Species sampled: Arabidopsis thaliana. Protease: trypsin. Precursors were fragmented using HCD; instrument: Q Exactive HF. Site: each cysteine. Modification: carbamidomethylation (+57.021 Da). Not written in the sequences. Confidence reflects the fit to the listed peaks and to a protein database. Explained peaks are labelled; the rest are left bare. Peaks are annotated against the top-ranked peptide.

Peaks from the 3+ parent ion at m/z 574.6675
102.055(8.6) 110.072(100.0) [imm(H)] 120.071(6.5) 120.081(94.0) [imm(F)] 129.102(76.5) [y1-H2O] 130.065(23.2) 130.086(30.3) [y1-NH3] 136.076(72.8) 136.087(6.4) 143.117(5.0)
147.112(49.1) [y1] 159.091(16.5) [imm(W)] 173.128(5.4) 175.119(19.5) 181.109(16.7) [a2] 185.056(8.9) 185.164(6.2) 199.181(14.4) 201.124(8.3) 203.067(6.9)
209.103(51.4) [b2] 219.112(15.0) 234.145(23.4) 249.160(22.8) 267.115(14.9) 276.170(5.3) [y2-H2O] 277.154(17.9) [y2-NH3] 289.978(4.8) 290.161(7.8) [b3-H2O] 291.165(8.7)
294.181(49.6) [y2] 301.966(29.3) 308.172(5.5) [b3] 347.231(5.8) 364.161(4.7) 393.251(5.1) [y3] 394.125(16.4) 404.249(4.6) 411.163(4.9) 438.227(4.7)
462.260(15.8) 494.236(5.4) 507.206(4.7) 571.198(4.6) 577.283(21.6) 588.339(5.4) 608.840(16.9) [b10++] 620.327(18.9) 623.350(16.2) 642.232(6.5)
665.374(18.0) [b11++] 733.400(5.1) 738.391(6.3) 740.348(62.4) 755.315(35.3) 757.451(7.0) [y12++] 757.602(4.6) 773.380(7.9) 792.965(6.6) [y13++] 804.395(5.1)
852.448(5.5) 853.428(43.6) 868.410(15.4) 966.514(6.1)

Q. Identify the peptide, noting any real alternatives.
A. HAVIQDRPLWIVFK
Assignment confidence: firm
Also possible: none
Apparently also in the isolation window: DNGM[+15.9949]HALIIYDDLSK (3+), giving 234.145 -> y2; 347.231 -> y3; 577.283 -> y5; 642.232 -> b6; 740.348 -> y6; 755.315 -> b7; 853.428 -> y7; 966.514 -> y8